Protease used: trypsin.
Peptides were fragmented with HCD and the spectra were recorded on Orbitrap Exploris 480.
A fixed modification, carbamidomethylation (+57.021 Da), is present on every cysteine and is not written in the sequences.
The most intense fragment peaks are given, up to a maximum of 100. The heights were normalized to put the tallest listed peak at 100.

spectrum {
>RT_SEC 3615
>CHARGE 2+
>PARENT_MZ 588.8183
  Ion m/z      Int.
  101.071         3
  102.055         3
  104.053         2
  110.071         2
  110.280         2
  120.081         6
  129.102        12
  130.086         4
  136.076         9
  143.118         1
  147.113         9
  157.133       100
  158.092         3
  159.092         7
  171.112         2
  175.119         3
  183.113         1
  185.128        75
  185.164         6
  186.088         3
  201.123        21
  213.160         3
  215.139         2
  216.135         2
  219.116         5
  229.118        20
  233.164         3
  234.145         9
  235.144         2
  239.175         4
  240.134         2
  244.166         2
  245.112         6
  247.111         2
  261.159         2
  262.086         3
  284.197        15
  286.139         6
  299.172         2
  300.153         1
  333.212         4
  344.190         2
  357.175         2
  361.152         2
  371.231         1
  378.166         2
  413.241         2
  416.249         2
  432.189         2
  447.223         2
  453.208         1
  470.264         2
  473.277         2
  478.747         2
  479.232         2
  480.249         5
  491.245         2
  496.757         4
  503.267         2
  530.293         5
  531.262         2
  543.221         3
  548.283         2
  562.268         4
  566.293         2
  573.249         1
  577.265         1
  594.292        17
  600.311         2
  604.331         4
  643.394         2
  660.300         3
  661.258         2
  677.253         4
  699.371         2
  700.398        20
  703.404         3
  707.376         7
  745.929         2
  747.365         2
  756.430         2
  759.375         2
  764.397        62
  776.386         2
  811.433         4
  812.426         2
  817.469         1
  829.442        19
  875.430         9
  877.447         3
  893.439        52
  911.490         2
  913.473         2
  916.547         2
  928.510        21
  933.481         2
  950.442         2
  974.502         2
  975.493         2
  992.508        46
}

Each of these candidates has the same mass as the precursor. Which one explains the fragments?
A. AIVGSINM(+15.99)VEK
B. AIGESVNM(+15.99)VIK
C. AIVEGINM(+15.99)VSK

Selected: C, AIVEGINM(+15.99)VSK.

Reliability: firm
Annotation: 147.113 -> y1 | 234.145 -> y2 | 333.212 -> y3 | 480.249 -> y4 | 594.292 -> y5 | 707.376 -> y6 | 764.397 -> y7 | 893.439 -> y8 | 447.223 -> y8++ | 992.508 -> y9 | 496.757 -> y9++ | 185.128 -> b2 | 284.197 -> b3 | 413.241 -> b4 | 470.264 -> b5 | 129.102 -> y1-H2O | 130.086 -> y1-NH3 | 216.135 -> y2-H2O | 416.249 -> y4-CH4SO | 530.293 -> y5-CH4SO | 577.265 -> y5-NH3 | 700.398 -> y7-CH4SO | 747.365 -> y7-NH3 | 829.442 -> y8-CH4SO | 875.430 -> y8-H2O | 928.510 -> y9-CH4SO | 974.502 -> y9-H2O | 157.133 -> a2 | 143.118 -> int. GI-CO | 171.112 -> int. GI | 185.164 -> int. IV-CO | 201.123 -> int. VE-CO | 213.160 -> int. IV | 219.116 -> int. M(+15.99)V-CO | 229.118 -> int. VE | 247.111 -> int. M(+15.99)V | 262.086 -> int. NM(+15.99) | 286.139 -> int. VEG | 300.153 -> int. EGI | 361.152 -> int. NM(+15.99)V | 432.189 -> int. GINM(+15.99) | 102.055 -> imm E | 104.053 -> imm M